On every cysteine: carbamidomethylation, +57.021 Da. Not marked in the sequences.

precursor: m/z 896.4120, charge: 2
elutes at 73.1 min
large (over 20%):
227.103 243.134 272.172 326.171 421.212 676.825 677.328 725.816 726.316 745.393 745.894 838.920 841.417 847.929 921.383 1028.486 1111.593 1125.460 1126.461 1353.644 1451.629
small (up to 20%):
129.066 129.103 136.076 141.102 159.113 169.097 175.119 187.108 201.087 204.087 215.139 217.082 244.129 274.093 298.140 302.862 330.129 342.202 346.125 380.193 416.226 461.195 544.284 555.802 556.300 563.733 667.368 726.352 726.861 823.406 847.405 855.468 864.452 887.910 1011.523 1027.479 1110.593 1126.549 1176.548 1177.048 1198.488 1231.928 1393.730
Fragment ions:
| m/z | ion |
|---|---|
| 175.119 | y1 |
| 1125.460 | y9 |
| 725.816 | y12^2 |
| 243.134 | b2 |
| 342.202 | b3 |
| 667.368 | b6 |
| 544.284 | y5-H3PO4 |
| 1027.479 | y9-H3PO4 |
| 1126.549 | y10-H3PO4 |
| 676.825 | y12-H3PO4^2 |
| 215.139 | a2 |
Candidate: ELVPEVPEEQGS[+79.9663]KDR (90%)
Molecular formula: C72H119N20O31P
Calculated monoisotopic mass: 1790.8088 Da
Precursor mass error: +0.4 ppm
Explained intensity: 15%
Bonds covered: 4 of 14
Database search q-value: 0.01
From protein: Microtubule-associated protein 1A (MAP1A, P78559)
Species: Homo sapiens
Precursor neutral mass: 1790.809 Da

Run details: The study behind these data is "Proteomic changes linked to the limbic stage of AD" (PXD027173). The sample derives from Homo sapiens. Sample conditions: material: brain tissue, entorhinal cortex; clinical group: Alzheimer's disease (Braak stage III-IV); extract: Fe(III)-IMAC phosphopeptide enrichment. For digestion, trypsin was used. Precursors were fragmented using HCD; instrument: Q Exactive HF.